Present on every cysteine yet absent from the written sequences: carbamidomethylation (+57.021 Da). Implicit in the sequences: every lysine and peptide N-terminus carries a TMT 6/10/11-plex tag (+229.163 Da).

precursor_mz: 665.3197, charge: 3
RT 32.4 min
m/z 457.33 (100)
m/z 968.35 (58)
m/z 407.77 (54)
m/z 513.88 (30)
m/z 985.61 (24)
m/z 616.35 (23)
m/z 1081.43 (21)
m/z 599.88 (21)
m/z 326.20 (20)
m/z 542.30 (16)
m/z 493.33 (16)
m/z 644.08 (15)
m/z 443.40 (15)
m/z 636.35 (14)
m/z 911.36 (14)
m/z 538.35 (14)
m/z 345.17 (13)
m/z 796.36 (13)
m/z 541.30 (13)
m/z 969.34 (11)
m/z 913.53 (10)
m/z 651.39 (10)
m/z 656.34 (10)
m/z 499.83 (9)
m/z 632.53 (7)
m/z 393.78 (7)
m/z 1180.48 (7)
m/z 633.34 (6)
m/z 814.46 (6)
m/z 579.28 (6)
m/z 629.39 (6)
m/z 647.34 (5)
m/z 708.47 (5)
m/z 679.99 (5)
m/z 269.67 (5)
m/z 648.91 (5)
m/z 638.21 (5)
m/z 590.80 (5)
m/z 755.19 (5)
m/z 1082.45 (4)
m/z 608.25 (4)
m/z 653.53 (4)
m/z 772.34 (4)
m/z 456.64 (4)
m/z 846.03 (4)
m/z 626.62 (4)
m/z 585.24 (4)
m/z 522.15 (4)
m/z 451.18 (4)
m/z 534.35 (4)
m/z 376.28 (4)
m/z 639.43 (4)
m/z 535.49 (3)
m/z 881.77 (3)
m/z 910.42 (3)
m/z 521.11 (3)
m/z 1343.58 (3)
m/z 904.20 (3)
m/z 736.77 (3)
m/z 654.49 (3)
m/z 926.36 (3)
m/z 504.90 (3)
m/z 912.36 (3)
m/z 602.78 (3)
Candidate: NGHIYVIGDCGGAM[Oxidation]ER
Match probability: 0.99
Lower-ranked matches: none
Modifications: oxidation on M14
Elemental formula: C80[13C]4H133N24[15N]O27S2
Precursor error: +1.2 ppm
Intensity explained: 67%
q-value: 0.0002
Protein match: NFX1-type zinc finger-containing protein 1 (ZNFX1, Q9P2E3)
Taxon: Homo sapiens
Ions assigned:
  457.33 b6^2+
  968.35 y9
  407.77 b5^2+
  513.88 b7^2+
  1081.43 y10
  599.88 b9^2+
  326.20 b4^2+
  542.30 b8^2+
  636.35 y6
  911.36 y8
  538.35 b3
  796.36 y7
  541.30 y10^2+
  969.34 y9 13C
  913.53 b6
  651.39 b4
  1180.48 y11
  814.46 b5
  579.28 y5
  708.47 b11^2+
  679.99 b10^2+
  269.67 b3^2+
  1082.45 y10 13C
  772.34 b13^2+
  846.03 b14^2+
  522.15 y4
  451.18 y3
  910.42 b15^2+
  1343.58 y12
  912.36 y8 13C

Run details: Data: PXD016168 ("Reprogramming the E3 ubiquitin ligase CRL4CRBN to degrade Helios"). This one is from Homo sapiens. Sample conditions: run type: fraction series; strain: Jurkat; material: cells; health: T-cell acute lymphoblastic leukemia cell line; time: 4 hours; tmt channels: vehicle (DMSO) x3, ALV1 1 µM, ALV2 1 µM; fraction: 4. The sample was digested using trypsin. Instrument: Orbitrap Fusion Lumos (fragmentation by CID). Expect fragment mass errors of up to 0.5 m/z.